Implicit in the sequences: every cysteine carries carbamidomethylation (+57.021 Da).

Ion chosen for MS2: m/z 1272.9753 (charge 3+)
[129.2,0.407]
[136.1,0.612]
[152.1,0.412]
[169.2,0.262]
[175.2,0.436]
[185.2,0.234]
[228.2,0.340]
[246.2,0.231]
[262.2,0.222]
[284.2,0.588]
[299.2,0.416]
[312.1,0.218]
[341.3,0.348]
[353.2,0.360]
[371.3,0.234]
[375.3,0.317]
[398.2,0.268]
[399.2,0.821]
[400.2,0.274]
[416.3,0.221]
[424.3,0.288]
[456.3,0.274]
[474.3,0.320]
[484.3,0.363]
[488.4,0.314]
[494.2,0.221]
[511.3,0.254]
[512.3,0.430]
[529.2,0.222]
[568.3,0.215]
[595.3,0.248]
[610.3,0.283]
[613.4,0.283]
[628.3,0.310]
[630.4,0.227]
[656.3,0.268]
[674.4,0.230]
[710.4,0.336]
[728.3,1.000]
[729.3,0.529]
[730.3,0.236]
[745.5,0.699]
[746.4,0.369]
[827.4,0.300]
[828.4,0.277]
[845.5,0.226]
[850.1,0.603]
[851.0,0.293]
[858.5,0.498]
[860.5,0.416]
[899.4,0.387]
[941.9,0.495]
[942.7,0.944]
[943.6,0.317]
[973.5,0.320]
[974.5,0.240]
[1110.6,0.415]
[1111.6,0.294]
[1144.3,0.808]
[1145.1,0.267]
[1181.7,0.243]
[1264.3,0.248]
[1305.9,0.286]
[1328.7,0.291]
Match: TGSITSVQAVYVPADDLTDPSPATTFAHLDATVVLSR isolated at M+1 (0.25) / TGSITSVQ[+0.9840]AVYVPADDLTDPSPATTFAHLDATVVLSR (0.10)
Peak annotations (first sequence):
[129.2,0.407] (?)
[136.1,0.612] (imm Y)
[152.1,0.412] (?)
[169.2,0.262] (?)
[175.2,0.436] (y1)
[185.2,0.234] (?)
[228.2,0.340] (?)
[246.2,0.231] (b3)
[262.2,0.222] (y2)
[284.2,0.588] (?)
[299.2,0.416] (?)
[312.1,0.218] (?)
[341.3,0.348] (?)
[353.2,0.360] (?)
[371.3,0.234] (?)
[375.3,0.317] (y3)
[398.2,0.268] (?)
[399.2,0.821] (?)
[400.2,0.274] (?)
[416.3,0.221] (?)
[424.3,0.288] (?)
[456.3,0.274] (y4-H2O)
[474.3,0.320] (y4)
[484.3,0.363] (?)
[488.4,0.314] (?)
[494.2,0.221] (?)
[511.3,0.254] (?)
[512.3,0.430] (?)
[529.2,0.222] (b6-H2O)
[568.3,0.215] (?)
[595.3,0.248] (?)
[610.3,0.283] (?)
[613.4,0.283] (?)
[628.3,0.310] (b7-H2O or y18^3+)
[630.4,0.227] (?)
[656.3,0.268] (?)
[674.4,0.230] (y6)
[710.4,0.336] (?)
[728.3,1.000] (?)
[729.3,0.529] (?)
[730.3,0.236] (?)
[745.5,0.699] (y7)
[746.4,0.369] (y7 isotope)
[827.4,0.300] (b9-H2O)
[828.4,0.277] (?)
[845.5,0.226] (b9)
[850.1,0.603] (y16^2+)
[851.0,0.293] (?)
[858.5,0.498] (?)
[860.5,0.416] (y8)
[899.4,0.387] (?)
[941.9,0.495] (y18^2+)
[942.7,0.944] (?)
[943.6,0.317] (?)
[973.5,0.320] (y9)
[974.5,0.240] (y9 isotope)
[1110.6,0.415] (y10)
[1111.6,0.294] (y10 isotope)
[1144.3,0.808] (?)
[1145.1,0.267] (?)
[1181.7,0.243] (y11)
[1264.3,0.248] (?)
[1305.9,0.286] (y25^2+)
[1328.7,0.291] (y12)

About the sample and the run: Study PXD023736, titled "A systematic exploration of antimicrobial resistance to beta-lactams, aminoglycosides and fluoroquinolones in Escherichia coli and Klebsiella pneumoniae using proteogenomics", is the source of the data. Sample origin: Escherichia coli. The sample: material: cell pellet; medium: Mueller-Hinton II broth; time: overnight culture. Proteolysis was carried out with trypsin. The spectra come from Orbitrap Fusion Lumos, and fragmentation was by HCD. Fragment tolerance: 0.5 m/z.